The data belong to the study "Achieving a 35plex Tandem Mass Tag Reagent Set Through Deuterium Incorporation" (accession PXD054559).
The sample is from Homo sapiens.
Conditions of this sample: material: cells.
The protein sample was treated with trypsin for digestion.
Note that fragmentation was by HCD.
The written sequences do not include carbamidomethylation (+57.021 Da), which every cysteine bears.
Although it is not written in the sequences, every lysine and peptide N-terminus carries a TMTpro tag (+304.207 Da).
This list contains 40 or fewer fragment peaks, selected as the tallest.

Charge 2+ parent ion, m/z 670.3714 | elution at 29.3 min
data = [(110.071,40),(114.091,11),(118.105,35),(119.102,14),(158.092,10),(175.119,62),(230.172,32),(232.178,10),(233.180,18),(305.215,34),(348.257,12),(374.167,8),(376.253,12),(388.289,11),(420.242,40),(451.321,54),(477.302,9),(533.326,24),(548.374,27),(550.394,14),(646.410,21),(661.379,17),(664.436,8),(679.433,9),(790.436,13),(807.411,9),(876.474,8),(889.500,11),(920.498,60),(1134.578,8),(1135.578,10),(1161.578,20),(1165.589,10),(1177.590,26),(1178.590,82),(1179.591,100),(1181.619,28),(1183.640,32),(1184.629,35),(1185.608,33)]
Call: DLLTTTSER
ID confidence: 99%
PTMs: only the fixed ones; Elemental formula: C50[13C]7H99N13[15N]2O21; Monoisotopic mass: 1338.7315 Da; Cleavages seen: 4 of 8; Organism: Homo sapiens; Order not shown by the fragments: T4-E8
Matched peaks: 158.092 y1-17; 175.119 y1; 305.215 whole tag; 374.167 y3-17; 420.242 b1; 533.326 b2; 646.410 b3; 807.411 y7; 920.498 y8